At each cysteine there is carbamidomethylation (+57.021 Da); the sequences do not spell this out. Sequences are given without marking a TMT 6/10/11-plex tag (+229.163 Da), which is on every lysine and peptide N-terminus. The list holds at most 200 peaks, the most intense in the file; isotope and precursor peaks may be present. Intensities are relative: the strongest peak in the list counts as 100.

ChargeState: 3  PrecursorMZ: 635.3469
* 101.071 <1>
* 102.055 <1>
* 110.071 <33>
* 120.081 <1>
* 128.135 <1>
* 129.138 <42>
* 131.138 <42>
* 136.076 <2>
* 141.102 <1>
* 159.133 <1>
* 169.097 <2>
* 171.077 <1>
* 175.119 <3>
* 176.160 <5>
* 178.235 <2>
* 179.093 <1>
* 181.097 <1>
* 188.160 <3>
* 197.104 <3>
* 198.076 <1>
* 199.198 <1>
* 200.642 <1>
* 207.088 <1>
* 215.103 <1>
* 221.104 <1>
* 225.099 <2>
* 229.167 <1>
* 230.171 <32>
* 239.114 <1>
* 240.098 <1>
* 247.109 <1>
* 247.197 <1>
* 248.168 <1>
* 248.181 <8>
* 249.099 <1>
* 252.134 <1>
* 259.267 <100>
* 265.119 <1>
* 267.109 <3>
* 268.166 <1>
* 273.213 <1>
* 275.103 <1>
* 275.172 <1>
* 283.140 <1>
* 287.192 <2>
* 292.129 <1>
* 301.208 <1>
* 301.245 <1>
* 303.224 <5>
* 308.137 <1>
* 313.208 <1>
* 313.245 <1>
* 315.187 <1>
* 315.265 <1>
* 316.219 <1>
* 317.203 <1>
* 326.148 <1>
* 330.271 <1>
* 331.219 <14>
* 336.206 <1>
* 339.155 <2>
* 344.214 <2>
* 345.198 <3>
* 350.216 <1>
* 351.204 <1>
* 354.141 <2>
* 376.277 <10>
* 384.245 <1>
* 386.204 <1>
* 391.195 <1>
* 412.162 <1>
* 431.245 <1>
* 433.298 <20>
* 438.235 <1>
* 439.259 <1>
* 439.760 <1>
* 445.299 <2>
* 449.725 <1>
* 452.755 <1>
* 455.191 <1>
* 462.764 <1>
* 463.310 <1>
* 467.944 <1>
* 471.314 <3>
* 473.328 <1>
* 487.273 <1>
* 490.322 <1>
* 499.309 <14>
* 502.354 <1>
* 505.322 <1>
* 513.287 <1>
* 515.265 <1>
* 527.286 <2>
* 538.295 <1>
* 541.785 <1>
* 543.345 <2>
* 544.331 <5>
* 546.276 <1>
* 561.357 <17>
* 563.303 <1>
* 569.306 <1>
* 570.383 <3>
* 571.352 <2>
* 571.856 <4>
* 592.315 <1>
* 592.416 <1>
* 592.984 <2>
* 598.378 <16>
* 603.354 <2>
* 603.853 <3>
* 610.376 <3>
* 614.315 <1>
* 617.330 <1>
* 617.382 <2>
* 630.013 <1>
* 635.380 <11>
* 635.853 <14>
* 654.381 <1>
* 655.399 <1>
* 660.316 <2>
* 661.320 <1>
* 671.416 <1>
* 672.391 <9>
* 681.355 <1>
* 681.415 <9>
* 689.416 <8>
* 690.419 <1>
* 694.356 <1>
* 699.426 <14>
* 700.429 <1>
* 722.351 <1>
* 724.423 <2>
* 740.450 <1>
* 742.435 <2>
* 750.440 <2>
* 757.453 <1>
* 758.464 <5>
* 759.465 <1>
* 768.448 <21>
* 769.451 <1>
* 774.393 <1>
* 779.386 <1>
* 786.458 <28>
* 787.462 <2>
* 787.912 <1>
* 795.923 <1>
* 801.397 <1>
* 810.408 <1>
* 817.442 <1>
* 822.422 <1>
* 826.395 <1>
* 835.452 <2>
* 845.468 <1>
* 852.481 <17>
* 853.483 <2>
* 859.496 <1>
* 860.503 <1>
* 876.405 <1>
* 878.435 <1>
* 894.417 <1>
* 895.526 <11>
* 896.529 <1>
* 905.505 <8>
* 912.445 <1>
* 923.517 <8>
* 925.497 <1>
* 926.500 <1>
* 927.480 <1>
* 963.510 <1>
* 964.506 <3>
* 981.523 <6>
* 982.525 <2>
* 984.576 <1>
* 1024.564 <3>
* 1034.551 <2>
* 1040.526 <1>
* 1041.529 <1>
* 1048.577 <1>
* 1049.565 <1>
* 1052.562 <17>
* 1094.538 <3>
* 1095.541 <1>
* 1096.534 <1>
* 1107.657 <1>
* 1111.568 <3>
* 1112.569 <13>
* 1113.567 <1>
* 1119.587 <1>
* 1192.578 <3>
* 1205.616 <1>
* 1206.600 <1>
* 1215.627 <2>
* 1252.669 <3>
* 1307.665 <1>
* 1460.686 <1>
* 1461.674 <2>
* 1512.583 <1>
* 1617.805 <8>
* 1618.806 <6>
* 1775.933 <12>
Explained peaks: 376.277 = y1; 433.298 = y2; 561.357 = y3; 689.416 = y4; 852.481 = y5; 981.523 = y6; 1205.616 = y8; 331.219 = b1; 499.309 = b3; 598.378 = b4; 699.426 = b5; 786.458 = b6; 923.517 = b7; 1052.562 = b8; 1215.627 = b9; 543.345 = y3-H2O; 544.331 = y3-NH3; 672.391 = y4-NH3; 835.452 = y5-NH3; 963.510 = y6-H2O; 964.506 = y6-NH3; 681.415 = b5-H2O; 768.448 = b6-H2O; 905.505 = b7-H2O; 1034.551 = b8-H2O; 303.224 = a1; 471.314 = a3; 570.383 = a4; 758.464 = a6; 895.526 = a7; 1024.564 = a8; 141.102 = PA-CO internal; 169.097 = PA internal; 197.104 = SH-CO internal; 207.088 = SH-H2O internal; 225.099 = SH internal; 239.114 = HE-CO internal; 249.099 = HE-H2O internal; 267.109 = HE internal; 268.166 = PAV internal; 292.129 = YQ internal; 308.137 = TSH-H2O internal; 326.148 = TSH internal; 354.141 = SHE internal; 455.191 = TSHE internal; 101.071 = imm(Q); 102.055 = imm(E); 110.071 = imm(H); 136.076 = imm(Y); 230.171 = intact tag; 128.135 = reporter ion; 129.138 = reporter ion; 131.138 = reporter ion; 690.419 = y4 M+1; 700.429 = b5 M+1; 759.465 = a6 M+1; 769.451 = b6-H2O M+1; 787.462 = b6 M+1; 853.483 = y5 M+1; 896.529 = a7 M+1; 982.525 = y6 M+1
Hits:
* TPAVTSHEYQQGK, probability 99%
Molecular formula: C78[13C]8H136N20[15N]2O26 | Calculated monoisotopic mass: 1903.0205 Da | Bond coverage: 11 of 12 | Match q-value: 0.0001 | Source protein: Beta-galactosidase GanA (ganA, O07012) | Protein's organism: Bacillus subtilis | Neutral mass: 1903.019 Da

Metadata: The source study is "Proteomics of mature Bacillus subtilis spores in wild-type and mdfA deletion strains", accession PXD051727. The sample was sourced from Bacillus subtilis PY79. Experimental condition: strain: PY79; material: mature spores; extract: high pH reversed-phase peptide fraction; fraction: 3. The peptides result from digestion with trypsin. For these measurements the instrument was Orbitrap Fusion.